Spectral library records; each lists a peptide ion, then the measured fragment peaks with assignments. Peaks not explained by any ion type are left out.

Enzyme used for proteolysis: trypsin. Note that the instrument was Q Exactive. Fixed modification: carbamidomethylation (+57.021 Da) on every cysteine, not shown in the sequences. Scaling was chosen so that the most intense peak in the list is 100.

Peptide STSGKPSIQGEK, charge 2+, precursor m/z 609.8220
101.072[2] (immonium Q)
129.103[100] (y1-H2O)
130.086[12] (y1-NH3)
147.113[15] (y1)
161.092[12] (a2)
171.077[15] (b2-H2O)
189.087[8] (b2)
255.144[2] (internal SGK-H2O)
273.155[5] (internal SGK)
276.155[3] (y2)
280.165[3] (internal PSI-H2O)
298.176[3] (internal PSI)
315.130[9] (b4-H2O)
333.177[11] (y3)
426.235[9] (internal PSIQ)
444.210[5] (b5-NH3)
461.237[9] (b5)
574.324[3] (y5)
661.355[4] (y6)
740.397[3] (b8-H2O)
758.407[81] (b8)
1030.549[5] (y10)
Confidence: 0.99

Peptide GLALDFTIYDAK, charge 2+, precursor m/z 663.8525
120.081[25] (immonium F)
129.103[28] (y1-H2O)
130.087[9] (y1-NH3)
136.076[17] (immonium Y)
143.118[100] (a2)
147.113[14] (y1)
157.134[27] (internal LA-CO)
171.113[95] (b2)
185.129[13] (internal LA)
187.145[19] (internal TI-CO)
197.129[14] (internal TI-H2O)
200.140[4] (y2-H2O)
201.124[5] (y2-NH3)
215.140[12] (internal TI)
218.151[32] (y2)
221.129[2] (internal FT-CO)
229.118[6] (internal LD)
231.113[3] (internal FT-H2O)
235.108[10] (internal DF-CO)
242.151[48] (b3)
249.124[4] (internal FT)
263.103[9] (internal DF)
279.098[6] (internal YD)
300.155[11] (internal ALD)
333.178[19] (y3)
346.141[18] (internal DFT-H2O)
350.135[2] (internal YDA)
364.151[19] (internal DFT)
376.187[2] (internal LDF)
392.184[7] (internal IYD)
477.237[8] (internal LDFT)
478.234[2] (y4-H2O)
493.228[3] (internal TIYD)
496.240[32] (y4)
609.328[13] (y5)
710.373[15] (y6)
839.435[1] (y7-H2O)
857.446[16] (y7)
954.456[1] (y8-H2O)
972.468[28] (y8)
1085.546[6] (y9)
1156.591[4] (y10)
Confidence: 0.99

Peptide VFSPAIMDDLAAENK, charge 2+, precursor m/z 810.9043
120.081[100] (immonium F)
129.103[34] (y1-H2O)
130.087[13] (y1-NH3)
147.113[14] (y1)
219.150[59] (a2)
238.119[11] (internal SPA-H2O)
247.145[33] (b2)
256.130[37] (internal SPA)
261.158[22] (y2)
282.182[19] (internal PAI)
300.156[4] (internal DLA)
334.176[4] (b3)
344.148[4] (internal DDL)
362.103[6] (internal MDD)
369.213[6] (internal SPAI)
372.187[9] (y3-H2O)
390.200[9] (y3)
444.208[2] (y4-NH3)
461.236[27] (y4)
475.186[8] (internal IMDD)
528.251[4] (internal PAIMD)
532.276[22] (y5)
628.329[2] (y6-NH3)
643.281[4] (internal PAIMDD)
645.354[14] (y6)
760.382[3] (y7)
875.418[16] (y8)
1006.453[39] (y9)
1119.524[19] (y10)
1190.596[4] (y11)
1374.645[4] (y13)
Confidence: 0.99

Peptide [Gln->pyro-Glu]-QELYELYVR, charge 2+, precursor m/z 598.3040
101.071[7] (immonium Q)
102.055[12] (immonium E)
136.076[100] (immonium Y)
158.092[5] (y1-NH3)
175.119[24] (y1)
241.081[10] (b2)
274.190[8] (y2)
326.174[4] (a3)
354.166[6] (b3)
550.333[20] (y4)
679.375[34] (y5)
842.444[16] (y6)
Confidence: 0.99